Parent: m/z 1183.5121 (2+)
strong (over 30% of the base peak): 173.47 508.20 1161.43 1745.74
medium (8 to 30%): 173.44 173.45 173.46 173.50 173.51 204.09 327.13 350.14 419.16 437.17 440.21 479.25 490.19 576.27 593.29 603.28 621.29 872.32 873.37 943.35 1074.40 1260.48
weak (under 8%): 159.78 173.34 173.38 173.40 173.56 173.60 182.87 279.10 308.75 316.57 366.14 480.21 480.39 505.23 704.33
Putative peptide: SAYDALPSSTIVSMAC(+58.01)C(+58.01)ASGSTK 90%
Molecular formula: C96H156N24O39S3; Mass error: -1.1 ppm; Share of listed intensity explained: 55%; Cleavages seen: 9 of 22; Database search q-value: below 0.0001; Observed mass: 2365.010 Da
Ions assigned:
279.10: internal YD
350.14: internal AYD
419.16: b4-H2O
437.17: b4
479.25: y5
480.21: a5
490.19: b5-H2O
508.20: b5
593.29: a6
603.28: b6-H2O
621.29: b6
872.32: y8
873.37: y17++
943.35: y9
1074.40: y10
1161.43: y11
1260.48: y12
1745.74: y17

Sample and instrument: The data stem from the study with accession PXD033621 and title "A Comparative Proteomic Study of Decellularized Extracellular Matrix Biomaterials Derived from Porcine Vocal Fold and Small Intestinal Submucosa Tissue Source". The sample was sourced from Sus scrofa. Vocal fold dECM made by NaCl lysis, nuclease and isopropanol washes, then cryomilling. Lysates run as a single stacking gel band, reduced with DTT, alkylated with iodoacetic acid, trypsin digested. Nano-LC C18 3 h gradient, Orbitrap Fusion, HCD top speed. Sample conditions: material: vocal fold; treatment: native (not decellularized). enzyme=trypsin. The instrument used was Orbitrap Fusion.